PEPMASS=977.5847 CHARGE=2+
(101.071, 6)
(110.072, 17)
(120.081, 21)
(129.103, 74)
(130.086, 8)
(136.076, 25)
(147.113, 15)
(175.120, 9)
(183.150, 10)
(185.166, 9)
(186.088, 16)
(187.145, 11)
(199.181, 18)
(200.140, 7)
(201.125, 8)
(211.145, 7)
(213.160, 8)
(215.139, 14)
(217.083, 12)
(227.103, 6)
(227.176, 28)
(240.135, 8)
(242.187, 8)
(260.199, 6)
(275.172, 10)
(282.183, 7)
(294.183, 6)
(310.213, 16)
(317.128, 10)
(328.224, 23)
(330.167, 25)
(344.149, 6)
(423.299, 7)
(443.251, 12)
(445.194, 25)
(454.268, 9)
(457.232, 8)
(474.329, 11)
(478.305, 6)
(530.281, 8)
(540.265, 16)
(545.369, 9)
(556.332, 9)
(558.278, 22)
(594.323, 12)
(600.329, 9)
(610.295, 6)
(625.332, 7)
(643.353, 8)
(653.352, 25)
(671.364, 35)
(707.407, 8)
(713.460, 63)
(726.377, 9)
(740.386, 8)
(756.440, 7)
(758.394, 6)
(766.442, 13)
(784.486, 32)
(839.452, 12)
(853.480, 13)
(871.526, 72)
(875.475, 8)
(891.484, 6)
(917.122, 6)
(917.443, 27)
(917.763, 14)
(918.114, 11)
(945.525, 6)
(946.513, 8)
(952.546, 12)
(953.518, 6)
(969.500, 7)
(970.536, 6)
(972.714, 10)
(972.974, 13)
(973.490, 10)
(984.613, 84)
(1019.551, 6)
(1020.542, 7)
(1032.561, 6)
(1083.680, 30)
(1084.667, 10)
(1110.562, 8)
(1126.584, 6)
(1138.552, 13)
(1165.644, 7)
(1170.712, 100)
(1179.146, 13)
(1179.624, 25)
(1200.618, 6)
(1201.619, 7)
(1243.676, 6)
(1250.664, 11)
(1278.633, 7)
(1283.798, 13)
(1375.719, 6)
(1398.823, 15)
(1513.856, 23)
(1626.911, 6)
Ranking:
  ILTLDDISVISAPAATIIK (prob. 99%)
PTMs: none | Formula: C89H156N20O28 | Precursor error: +7.7 ppm | Intensity explained: 59% | Bond coverage: 15 of 18 | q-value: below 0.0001 | Source protein: GH3 auxin-responsive promoter (MMP0458, Q6M015) | Protein positions: 201-219 | Order not shown by the fragments: P13-A14, T16-I17
Fragment ions:
147.113: y1
260.199: y2
474.329: y4
545.369: y5
713.460: y7
784.486: y8
871.526: y9
984.613: y10
1083.680: y11
1170.712: y12
1283.798: y13
1398.823: y14
1513.856: y15
227.176: b2
328.224: b3
556.332: b5
671.364: b6
970.536: b9
129.103: y1-H2O
130.086: y1-NH3
242.187: y2-H2O
310.213: b3-H2O
423.299: b4-H2O
653.352: b6-H2O
766.442: b7-H2O
952.546: b9-H2O
199.181: a2
185.166: VI-CO internal
187.145: LT-CO internal
201.125: IS internal
213.160: VI internal
215.139: LT internal
240.135: APA internal
330.167: TLD internal
443.251: LTLD internal
445.194: TLDD internal
454.268: PAATI internal
457.232: LDDI internal

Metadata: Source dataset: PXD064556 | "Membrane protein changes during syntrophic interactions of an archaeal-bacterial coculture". The study's record names Nitratidesulfovibrio vulgaris str. Hildenborough and Methanococcus maripaludis S2. Sample conditions: treatment: monoculture; material: whole cells; medium: CCMA medium, anaerobic, 37 °C; time: stationary phase. Digestion protease: trypsin. Acquired on Orbitrap Exploris 480 with HCD.